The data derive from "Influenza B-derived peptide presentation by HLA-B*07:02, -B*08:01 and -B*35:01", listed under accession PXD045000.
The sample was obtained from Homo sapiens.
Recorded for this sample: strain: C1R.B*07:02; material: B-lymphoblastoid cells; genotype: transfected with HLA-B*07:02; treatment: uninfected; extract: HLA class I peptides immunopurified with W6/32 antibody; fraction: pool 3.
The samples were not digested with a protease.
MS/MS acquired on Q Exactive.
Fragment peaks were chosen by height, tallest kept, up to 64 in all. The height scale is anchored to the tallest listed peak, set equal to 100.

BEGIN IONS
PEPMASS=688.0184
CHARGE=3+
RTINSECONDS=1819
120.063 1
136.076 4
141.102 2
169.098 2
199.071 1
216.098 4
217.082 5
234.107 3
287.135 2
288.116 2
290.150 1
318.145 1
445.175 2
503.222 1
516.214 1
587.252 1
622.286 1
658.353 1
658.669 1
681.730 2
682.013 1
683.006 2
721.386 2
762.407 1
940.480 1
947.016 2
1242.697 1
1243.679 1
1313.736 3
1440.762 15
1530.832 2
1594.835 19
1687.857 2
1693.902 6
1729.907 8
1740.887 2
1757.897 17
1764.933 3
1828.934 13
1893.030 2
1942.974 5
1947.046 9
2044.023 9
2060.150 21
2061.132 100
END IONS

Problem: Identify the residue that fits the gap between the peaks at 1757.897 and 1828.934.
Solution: The spacing of 71.037 matches alanine (A), whose residue mass is 71.037.

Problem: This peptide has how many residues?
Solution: Its length is 19 residues.

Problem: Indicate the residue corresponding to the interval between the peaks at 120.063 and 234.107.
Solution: They sit 114.044 apart, and that matches asparagine (N) (residue mass 114.043).

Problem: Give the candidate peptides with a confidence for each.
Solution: APM[Oxidation]EAAKVRIQTQPGYANT 99%

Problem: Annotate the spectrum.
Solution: [(120.06, "y(1)"), (136.08, "Imm-Y"), (141.10, "a(2)"), (169.10, "b(2)"), (216.10, "y(2)-H2O"), (217.08, "y(2)-NH3"), (234.11, "y(2)"), (287.14, "y(3)-H2O"), (288.12, "y(3)-NH3"), (318.15, "internal PGY"), (445.18, "b(4)"), (503.22, "internal PGYAN"), (516.21, "b(5)"), (587.25, "b(6)"), (622.29, "y(6)"), (682.01, "p-H2O^3"), (1440.76, "b(13)"), (1530.83, "b(15)-CH4SO"), (1594.84, "b(15)"), (1693.90, "b(16)-CH4SO"), (1729.91, "y(16)-NH3"), (1740.89, "b(16)-NH3"), (1757.90, "b(16)"), (1764.93, "b(17)-CH4SO"), (1828.93, "b(17)"), (1942.97, "b(18)")]